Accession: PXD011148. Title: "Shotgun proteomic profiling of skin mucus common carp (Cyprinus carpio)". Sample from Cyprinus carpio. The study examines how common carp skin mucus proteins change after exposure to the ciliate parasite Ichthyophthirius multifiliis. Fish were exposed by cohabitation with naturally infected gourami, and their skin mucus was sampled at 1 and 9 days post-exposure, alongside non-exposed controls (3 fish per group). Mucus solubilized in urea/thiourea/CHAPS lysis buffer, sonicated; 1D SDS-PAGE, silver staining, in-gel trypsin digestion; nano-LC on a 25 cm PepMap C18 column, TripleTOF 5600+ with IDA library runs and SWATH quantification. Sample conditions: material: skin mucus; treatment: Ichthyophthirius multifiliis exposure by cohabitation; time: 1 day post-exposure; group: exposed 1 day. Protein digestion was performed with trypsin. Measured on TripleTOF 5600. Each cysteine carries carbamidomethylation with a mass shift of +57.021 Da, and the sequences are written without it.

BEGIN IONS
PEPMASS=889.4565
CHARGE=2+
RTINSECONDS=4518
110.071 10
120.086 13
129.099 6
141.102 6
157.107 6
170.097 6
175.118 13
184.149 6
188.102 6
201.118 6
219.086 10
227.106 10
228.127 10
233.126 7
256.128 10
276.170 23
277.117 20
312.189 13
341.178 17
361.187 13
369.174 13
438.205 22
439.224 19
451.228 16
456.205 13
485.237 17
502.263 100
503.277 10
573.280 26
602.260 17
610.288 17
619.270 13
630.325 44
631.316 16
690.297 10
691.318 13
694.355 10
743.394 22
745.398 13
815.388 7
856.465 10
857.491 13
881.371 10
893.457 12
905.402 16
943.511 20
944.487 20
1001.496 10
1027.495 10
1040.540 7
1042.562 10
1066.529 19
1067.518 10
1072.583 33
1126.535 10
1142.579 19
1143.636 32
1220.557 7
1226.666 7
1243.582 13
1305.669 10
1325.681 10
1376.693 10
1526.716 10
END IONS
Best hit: QASVSYAQSLLGAPETR (probable)
Monoisotopic mass: 1776.9006 Da
Precursor mass error: -1.2 ppm
Explained intensity: 34%
Order not shown by the fragments: Q1-S5, Y6-Q8, G12-A13, P14-E15
Peak identities: 157.107 [y1-H2O] | 175.118 [y1] | 276.170 [y2] | 369.174 [b4-NH3] | 456.205 [b5-NH3] | 485.237 [y4-NH3] | 502.263 [y4] | 619.270 [b6-NH3] | 630.325 [y6] | 690.297 [b7-NH3] | 743.394 [y7] | 856.465 [y8] | 905.402 [b9-NH3] | 943.511 [y9] | 1305.669 [y12]